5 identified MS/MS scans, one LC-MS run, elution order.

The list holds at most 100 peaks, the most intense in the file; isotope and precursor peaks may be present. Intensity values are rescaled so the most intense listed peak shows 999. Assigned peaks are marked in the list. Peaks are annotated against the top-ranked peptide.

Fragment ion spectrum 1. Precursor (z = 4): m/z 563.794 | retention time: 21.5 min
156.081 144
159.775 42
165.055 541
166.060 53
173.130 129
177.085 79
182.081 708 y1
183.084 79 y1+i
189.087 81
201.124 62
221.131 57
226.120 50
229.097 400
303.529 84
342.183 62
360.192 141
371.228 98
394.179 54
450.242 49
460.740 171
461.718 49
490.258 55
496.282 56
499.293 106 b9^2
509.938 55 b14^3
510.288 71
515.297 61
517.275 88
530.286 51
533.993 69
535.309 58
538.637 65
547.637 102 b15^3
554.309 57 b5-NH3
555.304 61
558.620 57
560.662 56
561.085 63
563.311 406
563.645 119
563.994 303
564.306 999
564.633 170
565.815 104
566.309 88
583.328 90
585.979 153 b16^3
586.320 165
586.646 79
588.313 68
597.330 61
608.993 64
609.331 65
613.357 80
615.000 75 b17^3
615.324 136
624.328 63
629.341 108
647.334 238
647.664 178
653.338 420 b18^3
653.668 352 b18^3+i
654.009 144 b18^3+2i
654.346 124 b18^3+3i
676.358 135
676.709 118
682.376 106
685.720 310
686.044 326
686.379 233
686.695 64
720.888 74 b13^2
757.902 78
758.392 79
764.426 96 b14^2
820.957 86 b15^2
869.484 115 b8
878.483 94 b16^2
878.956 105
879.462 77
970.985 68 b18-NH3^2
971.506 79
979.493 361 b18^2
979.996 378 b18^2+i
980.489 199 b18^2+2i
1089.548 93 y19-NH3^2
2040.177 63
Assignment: GQTKRNLAKGKEESLDSDLY
Estimated confidence: 0.90
Mods: none | Elemental formula: C95H158N28O35 | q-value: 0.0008 | Species: Homo sapiens | Measured neutral mass: 2251.147 Da

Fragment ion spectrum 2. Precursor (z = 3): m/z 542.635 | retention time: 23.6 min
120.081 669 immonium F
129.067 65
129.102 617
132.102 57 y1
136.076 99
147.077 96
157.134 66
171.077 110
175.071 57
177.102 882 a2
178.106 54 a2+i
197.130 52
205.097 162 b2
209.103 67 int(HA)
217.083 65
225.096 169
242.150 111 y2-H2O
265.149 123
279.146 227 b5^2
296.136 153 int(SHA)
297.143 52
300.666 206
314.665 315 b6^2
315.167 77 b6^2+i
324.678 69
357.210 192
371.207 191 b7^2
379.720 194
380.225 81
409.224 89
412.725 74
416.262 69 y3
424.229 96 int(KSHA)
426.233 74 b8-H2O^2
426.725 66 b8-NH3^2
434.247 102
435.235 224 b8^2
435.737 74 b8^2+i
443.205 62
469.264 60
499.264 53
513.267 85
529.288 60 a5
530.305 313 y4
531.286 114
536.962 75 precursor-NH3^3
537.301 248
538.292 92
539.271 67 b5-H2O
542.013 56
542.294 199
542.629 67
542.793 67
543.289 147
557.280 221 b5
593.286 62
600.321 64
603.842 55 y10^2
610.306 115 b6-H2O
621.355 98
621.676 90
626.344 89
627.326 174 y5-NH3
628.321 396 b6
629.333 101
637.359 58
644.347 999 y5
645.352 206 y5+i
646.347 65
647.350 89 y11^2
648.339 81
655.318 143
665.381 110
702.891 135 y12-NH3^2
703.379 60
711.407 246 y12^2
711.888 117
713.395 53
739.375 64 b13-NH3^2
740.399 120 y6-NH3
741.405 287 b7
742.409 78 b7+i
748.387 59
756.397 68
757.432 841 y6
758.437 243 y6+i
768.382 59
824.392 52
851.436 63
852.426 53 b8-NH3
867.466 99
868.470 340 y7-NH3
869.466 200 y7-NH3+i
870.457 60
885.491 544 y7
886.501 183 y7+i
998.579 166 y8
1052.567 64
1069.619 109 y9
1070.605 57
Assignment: GFKSHALQLNNRQI
Estimated confidence: 0.99
Mods: none | Elemental formula: C71H116N24O20 | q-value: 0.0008 | Measured neutral mass: 1624.883 Da

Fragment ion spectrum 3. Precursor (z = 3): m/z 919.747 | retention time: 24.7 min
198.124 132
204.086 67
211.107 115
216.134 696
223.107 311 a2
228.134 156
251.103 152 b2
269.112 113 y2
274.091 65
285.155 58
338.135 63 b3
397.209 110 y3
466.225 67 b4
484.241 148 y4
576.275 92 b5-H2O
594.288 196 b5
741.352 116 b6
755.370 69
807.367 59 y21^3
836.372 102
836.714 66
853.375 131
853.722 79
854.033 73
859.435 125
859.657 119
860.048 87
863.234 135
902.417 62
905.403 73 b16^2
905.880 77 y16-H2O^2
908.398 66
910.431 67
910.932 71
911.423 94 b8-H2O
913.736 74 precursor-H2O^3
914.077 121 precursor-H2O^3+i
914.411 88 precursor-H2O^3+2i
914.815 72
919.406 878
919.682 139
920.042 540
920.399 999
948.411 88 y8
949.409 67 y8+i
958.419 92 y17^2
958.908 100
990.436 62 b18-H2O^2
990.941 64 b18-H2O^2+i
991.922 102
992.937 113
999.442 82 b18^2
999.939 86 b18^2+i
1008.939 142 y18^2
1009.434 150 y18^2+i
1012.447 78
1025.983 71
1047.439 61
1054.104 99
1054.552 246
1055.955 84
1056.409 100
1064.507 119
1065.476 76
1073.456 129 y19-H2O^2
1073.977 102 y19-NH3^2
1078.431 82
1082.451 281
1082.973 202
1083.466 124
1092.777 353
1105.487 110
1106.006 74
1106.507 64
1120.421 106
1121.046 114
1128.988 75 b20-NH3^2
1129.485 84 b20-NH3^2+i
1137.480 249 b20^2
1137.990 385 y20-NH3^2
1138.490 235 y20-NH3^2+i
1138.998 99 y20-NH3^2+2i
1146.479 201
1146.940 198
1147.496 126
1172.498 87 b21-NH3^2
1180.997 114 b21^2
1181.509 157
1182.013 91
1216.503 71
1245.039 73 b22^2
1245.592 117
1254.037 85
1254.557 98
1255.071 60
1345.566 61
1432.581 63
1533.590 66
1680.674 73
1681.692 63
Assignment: SYSKQFTSSTSYNRGDSTFESKSY
Estimated confidence: 0.90
Mods: none | Elemental formula: C119H173N31O45 | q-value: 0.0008 | Species: Homo sapiens | Measured neutral mass: 2756.219 Da

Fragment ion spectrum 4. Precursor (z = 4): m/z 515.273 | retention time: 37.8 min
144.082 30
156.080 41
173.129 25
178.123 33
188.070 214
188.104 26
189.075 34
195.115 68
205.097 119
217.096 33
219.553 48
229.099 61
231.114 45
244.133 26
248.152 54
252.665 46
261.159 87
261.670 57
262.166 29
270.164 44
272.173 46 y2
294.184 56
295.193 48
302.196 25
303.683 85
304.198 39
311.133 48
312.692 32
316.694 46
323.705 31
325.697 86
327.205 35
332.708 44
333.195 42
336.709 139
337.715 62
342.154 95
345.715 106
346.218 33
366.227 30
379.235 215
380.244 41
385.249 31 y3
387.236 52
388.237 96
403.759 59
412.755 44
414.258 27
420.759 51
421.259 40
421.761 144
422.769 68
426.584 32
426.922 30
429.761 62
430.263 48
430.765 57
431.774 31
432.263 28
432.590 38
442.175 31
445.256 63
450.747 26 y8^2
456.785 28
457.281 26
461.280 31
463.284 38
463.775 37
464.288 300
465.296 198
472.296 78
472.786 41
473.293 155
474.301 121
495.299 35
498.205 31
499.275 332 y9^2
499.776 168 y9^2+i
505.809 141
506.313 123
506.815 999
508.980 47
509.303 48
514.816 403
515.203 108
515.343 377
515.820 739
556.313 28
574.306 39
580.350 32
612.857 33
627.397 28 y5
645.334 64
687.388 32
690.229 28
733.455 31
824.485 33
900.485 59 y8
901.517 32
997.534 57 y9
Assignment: EKGPM[+15.9949]FELLPGESNKIPR
Estimated confidence: 0.90
Mods: oxidation on M5 | Elemental formula: C91H148N24O28S | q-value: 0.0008 | Species: Homo sapiens | Measured neutral mass: 2057.063 Da

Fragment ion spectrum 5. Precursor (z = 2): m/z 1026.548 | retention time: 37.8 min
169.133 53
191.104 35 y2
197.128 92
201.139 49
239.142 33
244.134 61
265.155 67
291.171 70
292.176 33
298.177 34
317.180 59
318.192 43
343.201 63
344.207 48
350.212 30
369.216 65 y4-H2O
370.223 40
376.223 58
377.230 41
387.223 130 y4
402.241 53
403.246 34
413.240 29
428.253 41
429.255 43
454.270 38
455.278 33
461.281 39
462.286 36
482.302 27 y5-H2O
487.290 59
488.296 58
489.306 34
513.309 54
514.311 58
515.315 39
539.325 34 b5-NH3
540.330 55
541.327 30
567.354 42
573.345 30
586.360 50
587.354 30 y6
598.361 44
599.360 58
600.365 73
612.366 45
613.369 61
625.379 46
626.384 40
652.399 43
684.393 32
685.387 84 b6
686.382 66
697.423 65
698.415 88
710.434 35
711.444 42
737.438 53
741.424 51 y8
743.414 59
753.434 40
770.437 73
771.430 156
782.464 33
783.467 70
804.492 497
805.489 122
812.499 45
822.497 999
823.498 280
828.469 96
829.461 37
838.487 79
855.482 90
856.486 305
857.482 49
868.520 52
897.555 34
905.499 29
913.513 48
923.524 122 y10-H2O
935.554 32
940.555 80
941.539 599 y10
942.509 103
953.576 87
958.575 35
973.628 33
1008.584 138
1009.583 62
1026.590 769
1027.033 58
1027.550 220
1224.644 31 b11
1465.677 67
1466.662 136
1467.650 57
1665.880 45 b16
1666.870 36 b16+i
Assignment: VQKISEPEAEISPGSLPVTA
Estimated confidence: 0.90
Mods: none | Elemental formula: C90H150N22O32 | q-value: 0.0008 | Species: Homo sapiens | Measured neutral mass: 2051.081 Da

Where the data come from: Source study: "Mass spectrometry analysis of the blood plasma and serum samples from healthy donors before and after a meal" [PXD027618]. Organism of origin: Homo sapiens. Healthy donors gave serum before a meal and 3, 5, 7 and 9 h after a meal to follow how microbiota-derived (non-human) peptides in the bloodstream change over time after food intake. Serum peptidomes were searched against a combined human and human-microbiota protein database. No protease was added before measurement. What were the spectra measured on? Q Exactive HF.